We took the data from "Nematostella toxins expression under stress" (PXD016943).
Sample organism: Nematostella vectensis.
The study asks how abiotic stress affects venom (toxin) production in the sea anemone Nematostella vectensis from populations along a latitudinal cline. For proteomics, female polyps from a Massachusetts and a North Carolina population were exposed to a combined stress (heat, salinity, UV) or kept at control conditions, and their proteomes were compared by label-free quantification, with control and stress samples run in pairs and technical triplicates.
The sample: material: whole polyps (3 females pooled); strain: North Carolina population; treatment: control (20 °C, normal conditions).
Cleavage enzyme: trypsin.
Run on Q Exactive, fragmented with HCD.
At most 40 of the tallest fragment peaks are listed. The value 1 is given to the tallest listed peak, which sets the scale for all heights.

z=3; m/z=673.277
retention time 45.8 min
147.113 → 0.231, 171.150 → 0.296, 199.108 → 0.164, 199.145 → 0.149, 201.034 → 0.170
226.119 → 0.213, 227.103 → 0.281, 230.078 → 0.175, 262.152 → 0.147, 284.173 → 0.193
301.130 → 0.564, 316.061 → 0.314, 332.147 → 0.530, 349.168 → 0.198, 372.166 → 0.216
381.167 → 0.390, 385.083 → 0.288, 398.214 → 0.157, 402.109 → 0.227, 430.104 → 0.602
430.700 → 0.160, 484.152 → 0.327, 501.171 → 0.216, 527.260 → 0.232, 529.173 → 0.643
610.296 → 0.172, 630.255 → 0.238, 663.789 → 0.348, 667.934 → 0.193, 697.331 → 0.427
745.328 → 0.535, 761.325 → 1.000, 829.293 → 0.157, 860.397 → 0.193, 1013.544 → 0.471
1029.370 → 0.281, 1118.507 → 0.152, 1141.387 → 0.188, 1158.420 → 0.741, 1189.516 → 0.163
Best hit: C(+39.99)GDNVYHAEEVSM(+15.99)ENHK (likely, 75%)
Neutral mass: 2016.809 Da
What each peak is:
147.113: y1
201.034: b2
230.078: int(DN)
284.173: y2
301.130: int(YH)
316.061: b3
349.168: y6-CH4SO++
372.166: y6-H2O++
381.167: y6++
398.214: y3
402.109: a4
430.104: b4
430.700: y7++
527.260: y4
529.173: b5
610.296: y5-CH4SO
663.789: y11++
697.331: y6-CH4SO
745.328: y12++
761.325: y6
829.293: b7
860.397: y7
1029.370: b9
1141.387: b10-NH3
1158.420: b10
1189.516: y10